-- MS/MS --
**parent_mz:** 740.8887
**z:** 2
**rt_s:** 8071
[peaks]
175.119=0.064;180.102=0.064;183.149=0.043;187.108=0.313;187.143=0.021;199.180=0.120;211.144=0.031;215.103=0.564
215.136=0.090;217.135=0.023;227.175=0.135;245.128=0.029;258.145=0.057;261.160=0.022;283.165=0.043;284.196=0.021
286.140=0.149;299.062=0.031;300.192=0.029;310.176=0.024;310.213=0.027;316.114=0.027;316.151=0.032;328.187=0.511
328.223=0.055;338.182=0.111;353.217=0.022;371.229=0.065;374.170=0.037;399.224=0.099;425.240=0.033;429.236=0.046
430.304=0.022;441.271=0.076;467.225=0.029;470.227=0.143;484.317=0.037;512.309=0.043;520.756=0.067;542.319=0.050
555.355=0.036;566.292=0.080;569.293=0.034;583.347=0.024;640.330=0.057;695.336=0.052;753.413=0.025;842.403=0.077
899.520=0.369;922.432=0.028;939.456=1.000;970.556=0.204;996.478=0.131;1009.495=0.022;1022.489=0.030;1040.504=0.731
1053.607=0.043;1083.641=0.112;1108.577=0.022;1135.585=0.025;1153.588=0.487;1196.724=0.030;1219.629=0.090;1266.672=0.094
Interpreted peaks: 175.119 y1, 338.182 y2, 467.225 y3, 566.292 y4, 695.336 y5, 842.403 y6, 939.456 y7, 470.227 y7++, 1040.504 y8, 520.756 y8++, 1153.588 y9, 1266.672 y10, 215.103 b2, 328.187 b3, 441.271 b4, 542.319 b5, 922.432 y7-NH3, 1022.489 y8-H2O, 1135.585 y9-H2O, 310.176 b3-H2O, 187.108 a2, 300.192 a3, 199.180 internal II-CO, 217.135 internal PF-CO, 227.175 internal II, 245.128 internal PF, 310.213 internal IIT-H2O, 328.223 internal IIT, 374.170 internal PFE
Peptide: DVIITPFEVEYR 0.99
Modified residues: none | Chemical formula: C69H105N15O21 | Monoisotopic mass: 1479.7609 Da | Explained intensity: 70% | Cleavages seen: 10 of 11 | Source protein: Molybdopterin adenylyltransferase (mog, O66472) | Residues: 36-47 | Species: Aquifex aeolicus

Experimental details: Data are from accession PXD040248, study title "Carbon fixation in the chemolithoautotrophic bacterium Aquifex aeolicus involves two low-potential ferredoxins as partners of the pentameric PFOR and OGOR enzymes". Sampled organism(s): Aquifex aeolicus. The sample: strain: VF5; material: cells; medium: SME mineral medium with thiosulfate under H2/CO2; time: late exponential phase; extract: total protein extract (5% SDS), S-Trap digestion. The digest was prepared with trypsin. Acquired on Q Exactive with HCD.